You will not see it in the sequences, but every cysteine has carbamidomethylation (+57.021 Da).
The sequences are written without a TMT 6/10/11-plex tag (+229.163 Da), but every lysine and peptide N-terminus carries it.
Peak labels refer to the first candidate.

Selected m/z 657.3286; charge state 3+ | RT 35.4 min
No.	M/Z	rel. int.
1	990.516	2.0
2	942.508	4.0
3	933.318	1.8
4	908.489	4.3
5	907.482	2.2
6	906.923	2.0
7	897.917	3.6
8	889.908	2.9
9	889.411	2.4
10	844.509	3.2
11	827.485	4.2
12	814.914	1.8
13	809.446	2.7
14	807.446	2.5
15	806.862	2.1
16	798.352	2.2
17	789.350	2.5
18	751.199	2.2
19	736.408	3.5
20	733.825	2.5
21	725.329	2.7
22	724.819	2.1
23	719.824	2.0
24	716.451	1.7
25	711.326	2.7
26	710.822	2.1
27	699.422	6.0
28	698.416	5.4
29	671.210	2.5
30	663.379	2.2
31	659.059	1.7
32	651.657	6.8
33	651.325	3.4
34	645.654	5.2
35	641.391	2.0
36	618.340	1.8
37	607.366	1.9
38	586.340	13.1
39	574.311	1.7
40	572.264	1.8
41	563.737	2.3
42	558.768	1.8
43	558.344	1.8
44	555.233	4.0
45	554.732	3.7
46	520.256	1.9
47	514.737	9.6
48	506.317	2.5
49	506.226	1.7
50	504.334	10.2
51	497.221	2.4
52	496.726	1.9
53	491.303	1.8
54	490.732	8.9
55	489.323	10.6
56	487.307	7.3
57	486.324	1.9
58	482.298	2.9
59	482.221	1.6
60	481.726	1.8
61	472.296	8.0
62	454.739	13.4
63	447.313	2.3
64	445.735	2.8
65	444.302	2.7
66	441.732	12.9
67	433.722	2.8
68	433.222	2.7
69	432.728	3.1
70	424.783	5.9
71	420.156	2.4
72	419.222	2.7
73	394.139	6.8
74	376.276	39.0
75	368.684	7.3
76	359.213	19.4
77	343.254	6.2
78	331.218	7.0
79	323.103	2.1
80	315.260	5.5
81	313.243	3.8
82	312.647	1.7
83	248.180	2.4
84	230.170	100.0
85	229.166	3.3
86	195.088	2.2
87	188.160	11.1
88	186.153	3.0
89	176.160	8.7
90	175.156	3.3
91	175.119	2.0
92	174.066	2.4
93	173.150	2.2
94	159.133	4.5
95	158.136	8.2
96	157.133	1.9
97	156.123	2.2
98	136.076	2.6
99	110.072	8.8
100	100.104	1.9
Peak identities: 376.276 [y1], 504.334 [y2], 641.391 [y3], 698.416 [y4], 990.516 [y6], 359.213 [b1], 472.296 [b2], 586.340 [b3], 699.422 [b4], 827.485 [b5], 733.825 [b10++], 486.324 [y2-H2O], 487.307 [y2-NH3], 809.446 [y5-H2O], 563.737 [y7-NH3++], 724.819 [b10-H2O++], 331.218 [a1], 444.302 [a2], 558.344 [a3], 651.325 [prec-H2O+++], 651.657 [prec-NH3+++], 110.072 [Imm-H], 136.076 [Imm-Y], 230.170 [tag ion]
Call: EINLQDYEGHQK and a calcium ion in place of two protons (+37.947 Da), position not fixed by the fragments (confidence 0.90)
Observed mass: 1968.964 Da

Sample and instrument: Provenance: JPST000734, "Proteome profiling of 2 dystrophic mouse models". The sample analysed here came from Mus musculus. Recorded for this sample: strain: C57BL/6 background; material: tibialis anterior muscle; health: mixed: healthy and Duchenne muscular dystrophy models; multiplexed genotypes: wild type, mdx, mdx52 (3 mice each); fraction: IEF fraction 59. Protease: trypsin. Instrument: Q Exactive, HCD.